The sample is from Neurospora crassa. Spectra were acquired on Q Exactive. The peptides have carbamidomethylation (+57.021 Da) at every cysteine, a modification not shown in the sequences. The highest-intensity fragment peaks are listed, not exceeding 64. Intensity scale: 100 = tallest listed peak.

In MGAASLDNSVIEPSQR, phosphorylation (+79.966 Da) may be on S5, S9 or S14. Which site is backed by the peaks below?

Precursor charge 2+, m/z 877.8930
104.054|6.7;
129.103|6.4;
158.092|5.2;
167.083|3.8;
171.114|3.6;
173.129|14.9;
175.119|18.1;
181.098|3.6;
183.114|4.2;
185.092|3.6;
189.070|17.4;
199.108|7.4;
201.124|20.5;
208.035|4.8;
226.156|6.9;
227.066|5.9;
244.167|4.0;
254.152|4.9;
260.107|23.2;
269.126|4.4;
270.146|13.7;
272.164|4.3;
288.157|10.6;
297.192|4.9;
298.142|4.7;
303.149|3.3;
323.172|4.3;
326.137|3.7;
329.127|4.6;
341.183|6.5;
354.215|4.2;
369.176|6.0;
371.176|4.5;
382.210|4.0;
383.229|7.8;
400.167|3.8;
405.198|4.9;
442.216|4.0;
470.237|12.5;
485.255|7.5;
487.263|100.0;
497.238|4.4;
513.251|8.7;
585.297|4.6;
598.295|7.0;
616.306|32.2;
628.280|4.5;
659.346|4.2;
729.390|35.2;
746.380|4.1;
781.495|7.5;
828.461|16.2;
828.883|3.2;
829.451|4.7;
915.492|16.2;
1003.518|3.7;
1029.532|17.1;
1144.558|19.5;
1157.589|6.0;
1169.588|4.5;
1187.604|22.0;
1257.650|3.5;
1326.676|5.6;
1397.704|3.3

The assignment to S5 agrees with y8 at 915.492, y9 at 1029.532 and y10 at 1144.558, while the assignment to S9 does not. Evidence: y4 at 487.263, y5 at 616.306 and y6 at 729.390. Fits S5. Does not fit S14. Result: site S5, MGAAS[Phospho]LDNSVIEPSQR.

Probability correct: 99%
Ions assigned:
  175.119 y1
  487.263 y4
  616.306 y5
  729.390 y6
  828.461 y7
  915.492 y8
  1029.532 y9
  1144.558 y10
  1257.650 y11
  189.070 b2
  260.107 b3
  158.092 y1-NH3
  470.237 y4-NH3
  598.295 y5-H2O
  1326.676 y12-H3PO4
  1397.704 y13-H3PO4
  400.167 b5-H3PO4
  513.251 b6-H3PO4
  628.280 b7-H3PO4
  167.083 int. PS-H2O
  185.092 int. PS
  104.054 imm M
  829.451 y7 iso1